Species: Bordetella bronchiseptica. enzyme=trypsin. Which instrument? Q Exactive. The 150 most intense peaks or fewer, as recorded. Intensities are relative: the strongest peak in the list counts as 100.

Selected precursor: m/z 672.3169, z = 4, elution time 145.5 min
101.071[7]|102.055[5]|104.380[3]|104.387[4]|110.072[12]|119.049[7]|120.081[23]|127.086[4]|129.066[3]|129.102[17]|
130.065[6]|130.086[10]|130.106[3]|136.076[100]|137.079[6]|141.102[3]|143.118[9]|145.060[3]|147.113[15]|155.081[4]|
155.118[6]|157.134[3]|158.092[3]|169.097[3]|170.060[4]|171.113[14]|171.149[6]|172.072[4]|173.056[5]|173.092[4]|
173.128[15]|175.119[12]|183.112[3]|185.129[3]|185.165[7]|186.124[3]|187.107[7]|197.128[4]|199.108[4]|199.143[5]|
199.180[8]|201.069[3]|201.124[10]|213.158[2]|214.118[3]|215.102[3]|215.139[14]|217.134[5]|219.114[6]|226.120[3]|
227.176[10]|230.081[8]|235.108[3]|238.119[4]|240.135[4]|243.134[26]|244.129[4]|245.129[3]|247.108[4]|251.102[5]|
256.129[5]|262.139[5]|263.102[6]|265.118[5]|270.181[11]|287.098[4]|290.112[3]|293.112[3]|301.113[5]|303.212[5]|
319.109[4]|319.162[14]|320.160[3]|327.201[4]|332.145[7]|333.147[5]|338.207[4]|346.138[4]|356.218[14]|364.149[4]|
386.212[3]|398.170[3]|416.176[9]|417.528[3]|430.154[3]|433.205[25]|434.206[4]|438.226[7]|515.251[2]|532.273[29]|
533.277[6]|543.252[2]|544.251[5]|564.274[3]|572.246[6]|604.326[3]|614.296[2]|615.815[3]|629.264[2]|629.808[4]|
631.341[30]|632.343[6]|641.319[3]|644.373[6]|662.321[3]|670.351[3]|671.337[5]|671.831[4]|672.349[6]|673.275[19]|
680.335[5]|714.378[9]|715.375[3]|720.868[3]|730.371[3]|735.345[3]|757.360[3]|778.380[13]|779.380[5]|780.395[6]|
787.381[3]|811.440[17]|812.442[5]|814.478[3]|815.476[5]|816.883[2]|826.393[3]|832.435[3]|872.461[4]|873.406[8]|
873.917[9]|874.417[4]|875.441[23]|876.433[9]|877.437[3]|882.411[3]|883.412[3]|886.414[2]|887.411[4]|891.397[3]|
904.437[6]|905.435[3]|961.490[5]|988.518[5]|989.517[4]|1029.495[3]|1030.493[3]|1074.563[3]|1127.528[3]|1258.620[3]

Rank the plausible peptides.
FDTAHGKFPGTVTVDGDYM[+15.9949]VVNGDK [99%]

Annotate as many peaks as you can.
147.113 is y1, 262.139 is y2, 319.162 is y3, 433.205 is y4, 532.273 is y5, 631.341 is y6, 778.380 is y7, 1029.495 is y19++, 263.102 is b2, 364.149 is b3, 572.246 is b5, 629.264 is b6, 757.360 is b7, 904.437 is b8, 1258.620 is b12, 629.808 is b12++, 680.335 is b13++, 787.381 is b15++, 873.406 is b17++, 1127.528 is b21++, 129.102 is y1-H2O, 130.086 is y1-NH3, 244.129 is y2-H2O, 416.176 is y4-NH3, 515.251 is y5-NH3, 714.378 is y7-CH4SO, 877.437 is y8-CH4SO, 883.412 is y17-NH3++, 346.138 is b3-H2O, 886.414 is b8-H2O, 887.411 is b8-NH3, 720.868 is b14-H2O++, 235.108 is a2, 544.251 is a5, 876.433 is a8, 127.086 is PG-CO internal, 145.060 is DG-CO internal, 155.081 is PG internal, 171.149 is VV-CO internal, 172.072 is NG internal, 173.056 is DG internal, 173.092 is TA internal, 173.128 is TV-CO internal, 183.112 is TV-H2O internal, 186.124 is GK internal, 187.107 is VD-CO internal, 199.143 is VV internal, 201.124 is TV internal, 214.118 is VN internal, 215.102 is VD internal, 217.134 is FP-CO internal, 238.119 is PGT-H2O internal, 245.129 is FP internal, 256.129 is PGT internal, 287.098 is NGD internal, 110.072 is immonium H, 120.081 is immonium F, 136.076 is immonium Y, 130.106 is y1-H2O iso1, 137.079 is immonium Y iso1, 434.206 is y4 iso1, 533.277 is y5 iso1, 632.343 is y6 iso1, 715.375 is y7-CH4SO iso1, 779.380 is y7 iso1, 905.435 is b8 iso1

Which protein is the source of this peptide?
Glyceraldehyde-3-phosphate dehydrogenase (gap, A0ABR4R983), residues 50 to 74.